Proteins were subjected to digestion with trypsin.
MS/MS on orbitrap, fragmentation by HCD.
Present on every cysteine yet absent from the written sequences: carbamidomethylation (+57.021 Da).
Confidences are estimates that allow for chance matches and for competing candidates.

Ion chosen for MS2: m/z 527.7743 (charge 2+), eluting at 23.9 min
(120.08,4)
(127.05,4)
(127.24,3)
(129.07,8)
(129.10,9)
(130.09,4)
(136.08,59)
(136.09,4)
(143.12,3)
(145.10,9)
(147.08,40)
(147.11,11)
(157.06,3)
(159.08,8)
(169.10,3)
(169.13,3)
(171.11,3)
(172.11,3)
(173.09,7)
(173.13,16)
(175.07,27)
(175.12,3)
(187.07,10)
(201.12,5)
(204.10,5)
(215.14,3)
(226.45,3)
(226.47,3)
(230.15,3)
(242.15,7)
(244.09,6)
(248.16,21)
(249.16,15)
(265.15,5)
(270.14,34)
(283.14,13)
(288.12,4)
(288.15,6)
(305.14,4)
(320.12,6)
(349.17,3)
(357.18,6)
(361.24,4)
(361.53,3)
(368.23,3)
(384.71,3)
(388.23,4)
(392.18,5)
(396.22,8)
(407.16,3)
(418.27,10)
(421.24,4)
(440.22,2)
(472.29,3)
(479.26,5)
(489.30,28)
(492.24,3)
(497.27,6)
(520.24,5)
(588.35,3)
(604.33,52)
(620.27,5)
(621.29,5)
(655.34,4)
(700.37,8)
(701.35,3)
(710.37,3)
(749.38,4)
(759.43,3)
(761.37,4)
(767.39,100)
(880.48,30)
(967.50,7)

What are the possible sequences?
SSLYDAGLTK - very strong

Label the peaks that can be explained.
| m/z | ion |
|---|---|
| 129.07 | int AG |
| 129.10 | y1-H2O |
| 130.09 | y1-NH3 |
| 136.08 | imm. Y |
| 143.12 | int GL-CO |
| 147.08 | a2 |
| 147.11 | y1 |
| 157.06 | b2-H2O |
| 159.08 | int DA-CO |
| 171.11 | int GL |
| 173.13 | int SL-CO |
| 175.07 | b2 |
| 187.07 | int DA |
| 201.12 | int SL |
| 215.14 | int LT |
| 230.15 | y2-H2O |
| 242.15 | int AGL |
| 244.09 | int DAG |
| 248.16 | y2 |
| 270.14 | b3-H2O |
| 288.15 | b3 |
| 357.18 | int DAGL |
| 361.24 | y3 |
| 392.18 | int LYD |
| 407.16 | int YDAG |
| 418.27 | y4 |
| 489.30 | y5 |
| 604.33 | y6 |
| 749.38 | y7-H2O |
| 767.39 | y7 |
| 880.48 | y8 |
| 967.50 | y9 |

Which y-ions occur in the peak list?
y1, y2, y3, y4, y5, y6, y7, y8 and y9.

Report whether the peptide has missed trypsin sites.
None present.

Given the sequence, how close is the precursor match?
We calculate m/z 527.7744, so the error is -0.2 ppm.